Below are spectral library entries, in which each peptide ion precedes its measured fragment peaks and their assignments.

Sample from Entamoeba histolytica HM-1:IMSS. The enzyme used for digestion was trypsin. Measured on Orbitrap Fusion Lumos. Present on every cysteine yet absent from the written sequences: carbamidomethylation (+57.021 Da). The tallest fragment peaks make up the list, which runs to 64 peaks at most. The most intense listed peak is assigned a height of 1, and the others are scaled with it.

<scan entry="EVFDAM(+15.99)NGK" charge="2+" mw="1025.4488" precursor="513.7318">
<productMz>1039.514 968.496 924.491 840.428 798.342 734.345 719.872 676.837 671.346 662.834 662.342 653.830 652.267 651.276 614.324 607.318 587.278 559.280 549.804 547.320 537.245 536.249 493.262 484.750 480.920 480.586 480.251 474.911 474.576 472.253 465.214 456.294 441.897 429.232 341.146 318.177 300.203 284.176 283.675 267.116 263.103 244.213 235.108 229.118 226.119 221.145 211.108 204.134 201.123 200.140 199.108 198.124 183.113 182.129 175.119 171.113 155.082 147.113 136.076 130.086 129.102 120.081 115.086 112.087</productMz>
<y>0.05 0.04 0.04 0.09 0.19 0.17 0.27 0.04 1.00 0.41 0.11 0.04 0.08 0.21 0.19 0.71 0.10 0.05 0.46 0.06 0.06 0.14 0.16 0.06 0.04 0.31 0.45 0.15 0.19 0.09 0.05 0.04 0.10 0.13 0.05 0.08 0.09 0.06 0.05 0.04 0.10 0.16 0.05 0.07 0.11 0.04 0.06 0.10 0.53 0.07 0.07 0.06 0.29 0.05 0.35 0.19 0.05 0.09 0.07 0.04 0.13 0.73 0.10 0.05</y>
<annotation>"" "" "" "" "y7" "y7-CH4SO" "" "" "" "" "" "" "" "y6" "" "" "y6-CH4SO" "" "" "" "" "y5" "" "" "" "" "" "" "" "y5-CH4SO" "y4" "" "" "" "" "y3" "" "" "" "" "" "" "" "b2" "" "" "b2-H2O" "y2" "a2" "" "" "" "" "" "" "" "" "y1" "" "y1-NH3" "y1-H2O" "immonium F" "" ""</annotation>
</scan>
Certainty: confident, 99%

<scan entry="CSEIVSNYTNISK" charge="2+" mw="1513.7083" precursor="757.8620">
<productMz>1354.682 1267.655 1138.608 1025.525 1008.507 1007.510 926.457 909.438 908.454 839.425 792.387 775.364 739.419 729.384 725.831 725.390 725.318 693.320 679.299 676.291 675.307 628.341 602.295 589.261 580.235 562.319 562.227 561.270 493.203 490.197 476.179 472.187 466.193 462.202 461.272 458.170 448.184 431.159 379.162 377.113 365.145 360.110 359.102 349.118 347.229 330.166 299.062 268.093 248.070 244.213 243.134 234.145 231.043 230.060 220.075 217.082 216.098 215.139 203.049 202.082 197.128 185.165 175.053 157.061</productMz>
<y>0.04 0.14 0.21 0.69 0.04 0.03 0.75 0.07 0.03 0.15 0.07 0.04 0.04 0.20 0.08 0.05 0.18 0.10 0.04 0.05 0.03 0.03 0.03 0.03 0.04 0.19 0.04 0.05 0.04 0.25 0.04 0.05 0.03 0.15 0.14 0.03 0.03 0.03 0.03 1.00 0.05 0.05 0.58 0.03 0.06 0.08 0.03 0.05 0.42 0.03 0.04 0.21 0.03 0.19 0.25 0.05 0.03 0.06 0.03 0.03 0.04 0.03 0.04 0.14</y>
<annotation>"y12" "y11" "y10" "y9" "y9-NH3" "y9-H2O" "y8" "y8-NH3" "y8-H2O" "y7" "" "" "" "" "" "y6" "" "" "" "b6" "" "" "" "b5" "" "y5" "" "a5" "internal NYTN" "b4" "" "b4-H2O" "internal SNYT" "a4" "y4" "" "" "" "internal NYT" "b3" "internal SNY" "" "b3-H2O" "a3" "y3" "internal SEI" "" "" "b2" "" "internal EI" "y2" "" "b2-H2O" "a2" "internal SE" "internal TN" "internal EI-CO" "" "internal SN" "" "" "" ""</annotation>
</scan>
Certainty: confident, 99%